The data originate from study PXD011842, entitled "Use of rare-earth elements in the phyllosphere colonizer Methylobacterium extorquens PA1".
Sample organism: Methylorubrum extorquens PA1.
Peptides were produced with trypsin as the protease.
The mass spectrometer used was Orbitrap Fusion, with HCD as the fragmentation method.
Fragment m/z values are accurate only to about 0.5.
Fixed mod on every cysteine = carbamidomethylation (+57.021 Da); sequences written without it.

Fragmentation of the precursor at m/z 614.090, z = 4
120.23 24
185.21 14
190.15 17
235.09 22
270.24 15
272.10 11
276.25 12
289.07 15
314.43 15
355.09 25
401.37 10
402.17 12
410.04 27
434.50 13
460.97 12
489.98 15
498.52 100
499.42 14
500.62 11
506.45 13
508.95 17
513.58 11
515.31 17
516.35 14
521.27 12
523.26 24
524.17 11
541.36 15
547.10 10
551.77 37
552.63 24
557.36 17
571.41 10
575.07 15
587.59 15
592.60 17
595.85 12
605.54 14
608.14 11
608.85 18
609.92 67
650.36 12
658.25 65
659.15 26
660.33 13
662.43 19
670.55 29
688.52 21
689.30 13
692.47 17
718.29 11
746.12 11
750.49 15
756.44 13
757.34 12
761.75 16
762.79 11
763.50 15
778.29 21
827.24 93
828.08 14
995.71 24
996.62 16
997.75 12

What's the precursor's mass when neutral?
The expression (m/z − 1.00728) × 4 evaluates to 2452.331 Da.

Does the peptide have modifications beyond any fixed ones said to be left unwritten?
No reportable modification.

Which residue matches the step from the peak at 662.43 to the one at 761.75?
The interval measures 99.32 and matches valine (V), residue mass 99.07.

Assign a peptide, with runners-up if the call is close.
QVISIFLPGDLCDPHVFVLRK
Confidence: near certain

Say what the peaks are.
498.52: y8++ | 827.24: y14++ | 609.92: parent-H2O++++ | 551.77: y14+++ | 995.71: y8 | 120.23: immonium F | 688.52: b6 | 662.43: y5 | 592.60: b11++ | 692.47: y11++ | 515.31: y4 | 761.75: y6 | 996.62: y8 iso1 | 541.36: b5

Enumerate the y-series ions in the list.
y4, y5, y6, y8, y11 and y14.